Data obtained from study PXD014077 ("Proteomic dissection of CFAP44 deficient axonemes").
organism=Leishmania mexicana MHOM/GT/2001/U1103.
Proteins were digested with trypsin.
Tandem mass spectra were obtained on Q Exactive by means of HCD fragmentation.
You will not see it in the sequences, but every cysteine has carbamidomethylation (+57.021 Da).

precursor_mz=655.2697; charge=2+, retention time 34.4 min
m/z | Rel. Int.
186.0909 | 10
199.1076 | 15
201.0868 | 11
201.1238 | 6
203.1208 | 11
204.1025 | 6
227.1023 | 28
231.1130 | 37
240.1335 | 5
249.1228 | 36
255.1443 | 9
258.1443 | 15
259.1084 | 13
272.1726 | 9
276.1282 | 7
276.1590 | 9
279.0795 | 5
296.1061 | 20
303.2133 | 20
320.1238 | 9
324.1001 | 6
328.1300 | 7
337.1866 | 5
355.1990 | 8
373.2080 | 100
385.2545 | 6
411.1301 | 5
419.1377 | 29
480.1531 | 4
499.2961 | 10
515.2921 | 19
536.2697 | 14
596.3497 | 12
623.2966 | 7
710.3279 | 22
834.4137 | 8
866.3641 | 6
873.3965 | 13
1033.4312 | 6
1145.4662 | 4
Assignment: EFCYSSYPEK, probable
Molecular formula: C59H80N12O20S; Precursor error: -6.4 ppm; Backbone bonds with an ion: 7 of 9; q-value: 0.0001; Taxon: Leishmania mexicana
Interpreted peaks: 276.1590 y2 +EK; 373.2080 y3 +P; 536.2697 y4 +Y; 623.2966 y5 +S; 710.3279 y6 +S; 873.3965 y7 +Y; 1033.4312 y8 +C; 258.1443 y2-H2O; 355.1990 y3-H2O; 259.1084 b2-H2O; 419.1377 b3-H2O; 249.1228 a2; 199.1076 internal-PE-CO; 227.1023 internal-PE; 296.1061 internal-CY-CO; 324.1001 internal-CY; 411.1301 internal-CYS